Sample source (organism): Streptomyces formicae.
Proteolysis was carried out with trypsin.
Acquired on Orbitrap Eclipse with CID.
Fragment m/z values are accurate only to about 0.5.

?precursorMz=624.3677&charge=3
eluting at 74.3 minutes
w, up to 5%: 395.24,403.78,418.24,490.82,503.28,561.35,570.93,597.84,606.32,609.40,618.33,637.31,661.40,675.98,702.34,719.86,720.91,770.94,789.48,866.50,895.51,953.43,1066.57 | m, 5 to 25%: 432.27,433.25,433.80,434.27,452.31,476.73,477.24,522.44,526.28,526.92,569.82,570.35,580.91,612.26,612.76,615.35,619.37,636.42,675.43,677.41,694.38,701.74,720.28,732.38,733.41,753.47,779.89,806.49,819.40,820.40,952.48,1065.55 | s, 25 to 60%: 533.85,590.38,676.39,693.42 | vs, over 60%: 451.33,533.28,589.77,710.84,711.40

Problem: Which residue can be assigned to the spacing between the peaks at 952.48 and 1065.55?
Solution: Observed difference: 113.07. Matching residue: leucine or isoleucine (L/I). Residue mass: 113.08.

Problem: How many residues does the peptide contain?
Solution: Residue count: 12.

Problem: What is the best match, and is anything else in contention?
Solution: [TMTpro]-QVEYAGLLGNAK[TMTpro]
Assignment confidence: 98%

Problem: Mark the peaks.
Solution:
434.27  y1-NH3
451.33  y1
452.31  y1 M+1
476.73  b6++
522.44  y2
533.28  b7++
589.77  b8++
619.37  y3-NH3
636.42  y3
637.31  y3 M+1
661.40  b3
675.43  y4-H2O or b10++
676.39  y4-NH3
677.41  y4-NH3 M+1
693.42  y4
694.38  y4 M+1
710.84  b11++
720.28  y11++
789.48  y5-NH3
895.51  b5
952.48  b6
953.43  b6 M+1
1065.55  b7
1066.57  b7 M+1

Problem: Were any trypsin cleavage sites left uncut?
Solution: Zero.

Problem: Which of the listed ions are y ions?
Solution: y1, y2, y3, y4 and y11.

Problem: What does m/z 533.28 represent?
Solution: The peak at m/z 533.28 comes from b7++, that is, the first 7 residues (QVEYAGL), charge 2+.